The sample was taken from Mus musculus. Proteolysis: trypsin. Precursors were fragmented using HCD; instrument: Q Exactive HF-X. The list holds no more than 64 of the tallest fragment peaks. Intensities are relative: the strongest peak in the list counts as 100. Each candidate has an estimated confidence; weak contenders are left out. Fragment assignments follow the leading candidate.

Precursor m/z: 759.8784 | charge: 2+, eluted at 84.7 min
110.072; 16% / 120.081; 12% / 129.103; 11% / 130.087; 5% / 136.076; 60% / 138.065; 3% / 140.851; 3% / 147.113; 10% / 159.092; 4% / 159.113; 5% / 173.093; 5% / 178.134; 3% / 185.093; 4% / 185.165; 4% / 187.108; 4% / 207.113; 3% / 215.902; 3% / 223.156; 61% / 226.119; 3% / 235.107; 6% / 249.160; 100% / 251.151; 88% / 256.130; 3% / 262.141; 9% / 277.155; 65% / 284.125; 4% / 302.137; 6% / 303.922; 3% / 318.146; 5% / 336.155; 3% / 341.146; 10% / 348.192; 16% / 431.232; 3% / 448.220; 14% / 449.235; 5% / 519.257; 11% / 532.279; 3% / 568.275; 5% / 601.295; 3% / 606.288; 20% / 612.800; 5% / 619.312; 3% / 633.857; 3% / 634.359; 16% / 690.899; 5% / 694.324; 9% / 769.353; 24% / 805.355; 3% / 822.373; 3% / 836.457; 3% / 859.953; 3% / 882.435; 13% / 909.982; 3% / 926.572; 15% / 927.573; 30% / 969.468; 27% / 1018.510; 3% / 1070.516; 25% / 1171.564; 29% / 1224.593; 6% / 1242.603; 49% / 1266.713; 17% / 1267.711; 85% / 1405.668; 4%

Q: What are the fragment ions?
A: y1 (147.113); y2 (262.141); y3 (448.220); y4 (519.257); y5 (606.288); y6 (769.353); y7 (882.435); y8 (969.468); y9 (1070.516); y10 (1171.564); y11 (1242.603); y12 (1405.668); b2 (277.155); b3 (348.192); b4 (449.235); y1-H2O (129.103); y1-NH3 (130.087); y11-H2O (1224.593); y11-H2O²⁺ (612.800); b4-H2O (431.232); b5-H2O (532.279); b6-H2O (619.312); a2 (249.160); AT internal (173.093); YA-CO internal (207.113); YA internal (235.107); YAT-H2O internal (318.146); YAT internal (336.155); imm Y (136.076); imm W (159.092)

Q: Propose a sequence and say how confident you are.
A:
1. LYATTSLYSAWDK | 0.99

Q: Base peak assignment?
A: The m/z 249.160 peak is a2, meaning the first 2 residues (LY), charge 1+, minus CO.

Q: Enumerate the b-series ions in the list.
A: b2, b3 and b4.